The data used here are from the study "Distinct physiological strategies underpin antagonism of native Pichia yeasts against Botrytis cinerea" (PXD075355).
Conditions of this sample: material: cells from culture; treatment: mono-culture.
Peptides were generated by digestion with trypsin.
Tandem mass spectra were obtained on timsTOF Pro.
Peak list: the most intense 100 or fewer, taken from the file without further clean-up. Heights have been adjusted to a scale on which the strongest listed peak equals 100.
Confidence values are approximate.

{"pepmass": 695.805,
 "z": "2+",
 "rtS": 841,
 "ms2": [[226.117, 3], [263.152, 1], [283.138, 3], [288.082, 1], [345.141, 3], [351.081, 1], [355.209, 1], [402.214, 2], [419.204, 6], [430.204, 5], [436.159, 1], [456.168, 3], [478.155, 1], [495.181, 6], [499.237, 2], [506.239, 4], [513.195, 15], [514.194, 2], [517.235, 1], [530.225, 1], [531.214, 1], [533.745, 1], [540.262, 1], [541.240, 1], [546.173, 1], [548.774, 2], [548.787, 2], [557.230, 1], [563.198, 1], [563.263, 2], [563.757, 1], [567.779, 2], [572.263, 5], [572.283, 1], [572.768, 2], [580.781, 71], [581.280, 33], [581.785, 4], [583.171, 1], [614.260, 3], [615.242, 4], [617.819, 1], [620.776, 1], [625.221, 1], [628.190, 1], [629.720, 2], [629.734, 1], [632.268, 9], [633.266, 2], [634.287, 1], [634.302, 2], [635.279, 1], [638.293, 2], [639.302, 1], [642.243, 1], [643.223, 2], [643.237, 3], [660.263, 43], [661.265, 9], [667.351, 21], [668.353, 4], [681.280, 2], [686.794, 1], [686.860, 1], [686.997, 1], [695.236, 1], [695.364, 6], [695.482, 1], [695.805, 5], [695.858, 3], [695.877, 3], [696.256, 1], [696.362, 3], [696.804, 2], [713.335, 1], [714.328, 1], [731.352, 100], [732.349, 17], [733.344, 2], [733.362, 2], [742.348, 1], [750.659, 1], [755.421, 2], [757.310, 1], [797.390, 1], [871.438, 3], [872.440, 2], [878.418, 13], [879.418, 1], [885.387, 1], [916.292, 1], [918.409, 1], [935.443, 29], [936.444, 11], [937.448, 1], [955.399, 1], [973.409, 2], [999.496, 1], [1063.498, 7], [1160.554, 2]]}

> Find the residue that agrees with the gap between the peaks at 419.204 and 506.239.
It works out to 87.035, which fits serine (S) (residue mass 87.032).

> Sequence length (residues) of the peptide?
Residue count: 12.

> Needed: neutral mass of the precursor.
Subtract 1.00728 from the m/z and multiply the result by 2: 1389.595 Da.

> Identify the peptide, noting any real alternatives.
#1 DDPQGFPQSPM(ox)R, 0.98

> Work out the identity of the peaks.
226.117 internal-PQ; 283.138 internal-PQG; 355.209 y3-CH4SO; 419.204 y3; 456.168 b4; 495.181 b5-H2O; 506.239 y4; 513.195 b5; 514.194 b5 isotope; 572.263 y10-NH3++; 572.768 y10-NH3++ isotope; 580.781 y10++; 581.280 y10++ isotope; 581.785 y10++ 2nd isotope; 632.268 a6; 633.266 a6 isotope; 634.302 y5; 638.293 y11++; 643.237 b6-NH3; 660.263 b6; 661.265 b6 isotope; 667.351 y6-CH4SO; 668.353 y6-CH4SO isotope; 686.794 precursor-H2O++; 695.805 precursor++; 713.335 y6-H2O; 714.328 y6-NH3; 731.352 y6; 732.349 y6 isotope; 757.310 b7; 871.438 y8-CH4SO; 872.440 y8-CH4SO isotope; 878.418 y7; 879.418 y7 isotope; 918.409 y8-NH3; 935.443 y8; 936.444 y8 isotope; 937.448 y8 2nd isotope; 999.496 y9-CH4SO; 1063.498 y9; 1160.554 y10

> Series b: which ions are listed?
b4, b5, b6 and b7.

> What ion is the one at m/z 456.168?
The peak at m/z 456.168 is assigned to b4, which represents the first 4 residues (DDPQ), charge 1+.